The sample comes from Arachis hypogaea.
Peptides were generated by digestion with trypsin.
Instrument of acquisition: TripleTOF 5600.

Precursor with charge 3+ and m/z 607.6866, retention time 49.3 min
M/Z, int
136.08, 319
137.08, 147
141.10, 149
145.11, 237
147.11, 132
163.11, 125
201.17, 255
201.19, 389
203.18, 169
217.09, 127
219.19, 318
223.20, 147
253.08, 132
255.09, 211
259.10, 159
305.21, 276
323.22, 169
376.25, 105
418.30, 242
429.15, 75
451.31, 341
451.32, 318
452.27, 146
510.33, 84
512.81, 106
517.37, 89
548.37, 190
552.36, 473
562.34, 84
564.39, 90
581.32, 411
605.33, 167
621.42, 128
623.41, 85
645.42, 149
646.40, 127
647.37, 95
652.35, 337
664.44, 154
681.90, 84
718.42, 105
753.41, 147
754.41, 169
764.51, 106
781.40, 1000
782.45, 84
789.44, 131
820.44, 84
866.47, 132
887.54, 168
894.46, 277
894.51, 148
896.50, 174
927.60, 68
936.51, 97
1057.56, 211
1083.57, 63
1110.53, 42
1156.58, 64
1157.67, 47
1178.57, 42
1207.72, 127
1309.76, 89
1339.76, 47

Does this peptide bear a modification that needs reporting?
Affirmative: an iTRAQ 8-plex tag on the N-terminus and an iTRAQ 8-plex tag on K10.

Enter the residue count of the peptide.
Residues: 10.

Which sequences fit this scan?
[+304.2054]-FEAEIYVLTK[+304.2054]
Estimated confidence: 99%
Alternatives: nothing close

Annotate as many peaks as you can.
imm. Y = 136.08; whole tag = 305.21; y1+ = 451.32; b1+ = 452.27; y2+ = 552.36; b2+ = 581.32; b3+ = 652.35; y4+ = 764.51; b4+ = 781.40; b6+ = 1057.56